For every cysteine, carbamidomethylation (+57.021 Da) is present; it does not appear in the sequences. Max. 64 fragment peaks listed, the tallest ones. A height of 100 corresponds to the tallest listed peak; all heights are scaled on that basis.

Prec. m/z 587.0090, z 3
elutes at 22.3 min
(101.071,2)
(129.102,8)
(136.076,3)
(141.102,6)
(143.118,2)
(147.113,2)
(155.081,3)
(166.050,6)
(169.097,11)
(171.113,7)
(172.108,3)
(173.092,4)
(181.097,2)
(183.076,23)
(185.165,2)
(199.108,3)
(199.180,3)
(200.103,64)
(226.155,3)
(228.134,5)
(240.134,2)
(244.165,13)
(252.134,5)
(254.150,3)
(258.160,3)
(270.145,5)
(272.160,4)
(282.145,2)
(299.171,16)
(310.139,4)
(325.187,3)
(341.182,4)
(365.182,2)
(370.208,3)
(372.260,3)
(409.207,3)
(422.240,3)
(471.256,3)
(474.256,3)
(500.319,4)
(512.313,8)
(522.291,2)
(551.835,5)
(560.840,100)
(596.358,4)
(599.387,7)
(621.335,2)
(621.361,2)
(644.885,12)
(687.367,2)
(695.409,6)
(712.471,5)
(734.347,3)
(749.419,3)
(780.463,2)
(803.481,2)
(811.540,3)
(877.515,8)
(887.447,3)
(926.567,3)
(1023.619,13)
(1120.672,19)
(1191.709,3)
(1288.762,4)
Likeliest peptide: AQVATPAPPDVIVQKPK
Est. probability: 99%
Alternative assignments: none found
Molecular formula: C80H135N21O23
Species: Legionella pneumophila
Neutral mass: 1758.005 Da
Order not shown by the fragments: A1-Q2
Peak identities:
101.071 → Q immonium
129.102 → y1-H2O
141.102 → int(PA-CO)
143.118 → int(VA-CO)
147.113 → y1
155.081 → int(AT-H2O)
169.097 → int(PA)
171.113 → int(VA)
172.108 → a2
173.092 → int(AT)
181.097 → int(TP-H2O)
183.076 → b2-NH3
199.108 → int(TP)
200.103 → b2
226.155 → y2-H2O
228.134 → int(QV)
244.165 → y2
252.134 → int(ATP-H2O)
254.150 → int(VAT-H2O)
270.145 → int(ATP)
272.160 → int(VAT)
282.145 → b3-NH3
299.171 → b3
310.139 → int(PPD)
341.182 → int(ATPA)
370.208 → b4
372.260 → y3
409.207 → int(PPDV)
471.256 → b5
500.319 → y4
512.313 → y9²⁺
522.291 → int(PPDVI)
551.835 → y10-H2O²⁺
560.840 → y10²⁺
596.358 → y11²⁺
599.387 → y5
621.335 → b7-H2O
621.361 → int(PPDVIV)
644.885 → y12²⁺
695.409 → y13²⁺
712.471 → y6
749.419 → b15-H2O²⁺
780.463 → y15²⁺
811.540 → y7
926.567 → y8
1023.619 → y9
1120.672 → y10
1191.709 → y11
1288.762 → y12

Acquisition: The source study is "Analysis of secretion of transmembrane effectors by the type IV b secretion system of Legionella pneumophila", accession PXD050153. The analysed material came from Legionella pneumophila. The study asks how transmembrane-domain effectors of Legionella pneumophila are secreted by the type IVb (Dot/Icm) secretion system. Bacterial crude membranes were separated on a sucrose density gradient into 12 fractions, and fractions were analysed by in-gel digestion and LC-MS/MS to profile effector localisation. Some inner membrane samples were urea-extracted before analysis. The digestion used trypsin. The spectra come from Q Exactive, and fragmentation was by HCD.